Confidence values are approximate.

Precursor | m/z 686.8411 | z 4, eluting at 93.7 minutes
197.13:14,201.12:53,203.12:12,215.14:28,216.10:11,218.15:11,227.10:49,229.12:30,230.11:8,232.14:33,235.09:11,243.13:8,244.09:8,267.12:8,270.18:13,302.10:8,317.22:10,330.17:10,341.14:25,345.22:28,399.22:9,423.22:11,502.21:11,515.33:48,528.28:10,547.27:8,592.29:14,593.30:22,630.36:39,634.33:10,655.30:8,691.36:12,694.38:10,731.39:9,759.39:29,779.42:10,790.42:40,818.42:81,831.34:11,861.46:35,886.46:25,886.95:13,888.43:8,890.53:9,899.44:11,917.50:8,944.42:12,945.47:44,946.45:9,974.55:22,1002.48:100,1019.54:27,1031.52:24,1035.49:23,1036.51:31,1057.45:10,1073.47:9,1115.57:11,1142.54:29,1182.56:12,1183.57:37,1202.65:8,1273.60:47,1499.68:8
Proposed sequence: SLEIGVYHNEMPELTNVSDDALVAK (0.90)
Molecular formula: C119H190N30O42S | Precursor mass error: -0.8 ppm | Matched intensity: 25% | Bond coverage: 11 of 24 | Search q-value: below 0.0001 | Taxon: Streptococcus mutans | Observed mass: 2743.335 Da | Residues whose order the peaks leave open: S1-L2, I4-E10, P12-E13, L14-T15, D19-L22, A24-K25
Fragment ions:
218.15	y2
317.22	y3
731.39	y7
818.42	y8
917.50	y9
1031.52	y10
201.12	b2
330.17	b3
1142.54	b10
1273.60	b11
1499.68	b13
1115.57	y11-NH3
270.18	int IGV
302.10	int DDA
399.22	int EIGV
Apparently also in the isolation window: GISVEAEVGTIGGEEDGIIGR (3+, m/z 686.68): y2 232.14, y3 345.22, y5 515.33, y6 630.36, y7 759.39, y10 1002.48

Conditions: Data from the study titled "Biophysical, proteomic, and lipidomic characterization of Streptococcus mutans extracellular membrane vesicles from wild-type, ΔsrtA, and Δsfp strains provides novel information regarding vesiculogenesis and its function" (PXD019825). The material is from Streptococcus mutans serotype C. Conditions of this sample: material: cytoplasmic membrane; medium: Terleckyj defined medium; genotype: srtA deletion. Peptides were generated by digestion with trypsin. Spectra were acquired on Q Exactive HF.